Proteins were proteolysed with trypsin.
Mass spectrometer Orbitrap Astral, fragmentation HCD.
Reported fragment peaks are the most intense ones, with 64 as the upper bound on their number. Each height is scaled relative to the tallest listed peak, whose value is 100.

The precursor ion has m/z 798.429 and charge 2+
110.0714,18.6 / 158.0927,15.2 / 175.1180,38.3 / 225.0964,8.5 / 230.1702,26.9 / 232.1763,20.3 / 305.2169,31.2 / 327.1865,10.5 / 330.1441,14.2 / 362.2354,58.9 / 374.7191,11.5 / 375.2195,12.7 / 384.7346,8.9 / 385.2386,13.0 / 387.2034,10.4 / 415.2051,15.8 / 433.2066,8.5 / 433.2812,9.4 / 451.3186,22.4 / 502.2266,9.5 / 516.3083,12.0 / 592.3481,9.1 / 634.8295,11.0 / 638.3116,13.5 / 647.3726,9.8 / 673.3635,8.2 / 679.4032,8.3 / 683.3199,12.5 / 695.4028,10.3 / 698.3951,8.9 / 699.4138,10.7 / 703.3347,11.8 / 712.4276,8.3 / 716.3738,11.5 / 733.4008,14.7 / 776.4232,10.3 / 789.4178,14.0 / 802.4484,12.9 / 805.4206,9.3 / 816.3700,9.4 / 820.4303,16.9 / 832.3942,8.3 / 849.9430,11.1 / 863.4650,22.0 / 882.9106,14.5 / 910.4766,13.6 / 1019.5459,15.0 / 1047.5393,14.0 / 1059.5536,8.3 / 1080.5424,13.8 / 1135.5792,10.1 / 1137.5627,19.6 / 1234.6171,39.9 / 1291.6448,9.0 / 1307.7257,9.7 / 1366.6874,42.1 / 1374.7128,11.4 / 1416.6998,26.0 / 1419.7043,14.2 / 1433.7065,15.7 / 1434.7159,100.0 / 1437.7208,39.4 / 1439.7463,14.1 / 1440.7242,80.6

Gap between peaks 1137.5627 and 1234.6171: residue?
The match is proline (P): gap 97.0544, residue mass 97.0528.

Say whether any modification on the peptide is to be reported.
Yes. To report: a TMTpro tag on the N-terminus.

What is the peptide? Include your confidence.
[+304.2071]-GPGPYSPSVQFR
Confidence: very strong, 99%

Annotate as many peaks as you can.
158.0927 → y1-NH3
175.1180 → y1
362.2354 → b1
502.2266 → int PGPYS
516.3083 → b3
716.3738 → y6-NH3
733.4008 → y6
776.4232 → b5
789.4178 → precursor-H2O²⁺
820.4303 → y7
863.4650 → b6
1019.5459 → a8
1047.5393 → b8
1080.5424 → y9
1137.5627 → y10
1234.6171 → y11

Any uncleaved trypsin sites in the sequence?
None.

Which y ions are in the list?
y1, y6, y7, y9, y10 and y11.

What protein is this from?
Receptor-type tyrosine-protein phosphatase delta (PTPRD, P23468), residues 1001 to 1012.

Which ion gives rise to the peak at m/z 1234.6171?
The peak at m/z 1234.6171 is the ion y11, which here means the last 11 residues (PGPYSPSVQFR), charge 1+.